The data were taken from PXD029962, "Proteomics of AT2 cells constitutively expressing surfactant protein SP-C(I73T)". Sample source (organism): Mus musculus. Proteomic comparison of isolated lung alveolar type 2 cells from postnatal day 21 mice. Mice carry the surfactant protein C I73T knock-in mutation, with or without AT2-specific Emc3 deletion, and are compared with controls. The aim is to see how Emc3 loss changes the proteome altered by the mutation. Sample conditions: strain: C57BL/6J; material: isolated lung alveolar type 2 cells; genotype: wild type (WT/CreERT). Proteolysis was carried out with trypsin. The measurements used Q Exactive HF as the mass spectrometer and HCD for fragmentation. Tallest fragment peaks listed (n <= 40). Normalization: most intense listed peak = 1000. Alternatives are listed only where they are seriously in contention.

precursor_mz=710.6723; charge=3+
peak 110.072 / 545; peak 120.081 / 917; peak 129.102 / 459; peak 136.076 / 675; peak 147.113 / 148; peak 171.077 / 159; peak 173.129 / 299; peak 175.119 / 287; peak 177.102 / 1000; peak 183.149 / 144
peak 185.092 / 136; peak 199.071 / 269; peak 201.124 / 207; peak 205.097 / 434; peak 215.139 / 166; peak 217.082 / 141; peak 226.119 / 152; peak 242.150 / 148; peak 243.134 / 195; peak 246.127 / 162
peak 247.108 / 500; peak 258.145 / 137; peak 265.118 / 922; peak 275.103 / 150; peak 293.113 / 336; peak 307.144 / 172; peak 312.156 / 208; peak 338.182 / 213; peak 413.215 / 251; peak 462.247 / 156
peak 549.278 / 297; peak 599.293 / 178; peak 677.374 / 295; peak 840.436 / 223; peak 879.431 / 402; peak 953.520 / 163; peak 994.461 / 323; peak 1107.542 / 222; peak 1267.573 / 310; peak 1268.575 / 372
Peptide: EYLESLQC(+57.02)LDSDKSTWR
ID confidence: high, 90%
Precursor error: +10.1 ppm; Share of listed intensity explained: 38%; Bonds covered: 9 of 16; Protein match: E3 SUMO-protein ligase RanBP2 (Ranbp2, Q9ERU9); Protein positions: 213-229; Protein's organism: Mus musculus; Order not shown by the fragments: E1-Y2, L3-Q7, S11-D12, T15-W16
Peak assignments:
  265.12 a2
  136.08 immonium Y
  879.43 y7
  1268.58 y10 13C
  293.11 b2
  994.46 y8
  1267.57 y10
  549.28 y4
  677.37 y5
  175.12 y1
  1107.54 y9
  462.25 y3
  275.10 b2-H2O